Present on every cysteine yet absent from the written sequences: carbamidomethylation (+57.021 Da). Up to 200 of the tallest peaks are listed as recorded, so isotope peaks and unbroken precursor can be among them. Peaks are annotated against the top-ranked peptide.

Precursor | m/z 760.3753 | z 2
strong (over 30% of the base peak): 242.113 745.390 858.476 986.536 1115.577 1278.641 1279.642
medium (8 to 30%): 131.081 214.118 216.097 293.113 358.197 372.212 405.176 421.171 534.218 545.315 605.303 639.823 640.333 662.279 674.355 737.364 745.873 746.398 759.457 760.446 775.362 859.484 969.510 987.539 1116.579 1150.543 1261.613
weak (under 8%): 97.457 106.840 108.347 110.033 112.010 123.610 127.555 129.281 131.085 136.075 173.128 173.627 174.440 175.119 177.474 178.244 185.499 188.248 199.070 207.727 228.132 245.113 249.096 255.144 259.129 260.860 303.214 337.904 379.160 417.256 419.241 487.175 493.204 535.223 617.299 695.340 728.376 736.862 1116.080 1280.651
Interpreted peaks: y2 at 303.214, y3 at 417.256, y4 at 545.315, y5 at 674.355, y6 at 745.390, y7 at 858.476, y8 at 986.536, y9 at 1115.577, y10 at 1278.641, y10 2+ at 639.823, b2 at 242.113, b3 at 405.176, b4 at 534.218, b5 at 662.279, b6 at 775.362, y8-NH3 at 969.510, y10-NH3 at 1261.613, y11-NH3 2+ at 695.340, a2 at 214.118, internal-YE at 293.113, internal-QYE at 421.171, immonium Y at 136.075, b4 isotope at 535.223, y6 isotope at 746.398, y7 isotope at 859.484, y8 isotope at 987.539, y9 isotope at 1116.579, y10 isotope at 1279.642, y10 2nd isotope at 1280.651
Leading candidate: [+26.0157]-SQYEQLAEQNRK 0.85
Modifications: an acetaldehyde adduct on the N-terminus; Precursor error: -4.4 ppm; Share of listed intensity explained: 66%; Backbone bonds with an ion: 9 of 11; Taxon: Homo sapiens; Neutral mass: 1518.736 Da

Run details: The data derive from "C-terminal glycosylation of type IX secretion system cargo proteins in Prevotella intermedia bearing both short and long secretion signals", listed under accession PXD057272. Organism of origin: Prevotella intermedia ATCC 25611 = DSM 20706. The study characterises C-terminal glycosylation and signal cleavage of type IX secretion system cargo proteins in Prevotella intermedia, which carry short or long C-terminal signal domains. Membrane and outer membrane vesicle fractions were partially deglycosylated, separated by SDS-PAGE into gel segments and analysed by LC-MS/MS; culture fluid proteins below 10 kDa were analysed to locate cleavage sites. Experimental condition: strain: ATCC 25611; medium: brain-heart infusion and tryptic soy broth with hemin, vitamin K and cysteine; time: 24 h growth. Proteolytic enzyme: trypsin. Run on Orbitrap Fusion Lumos.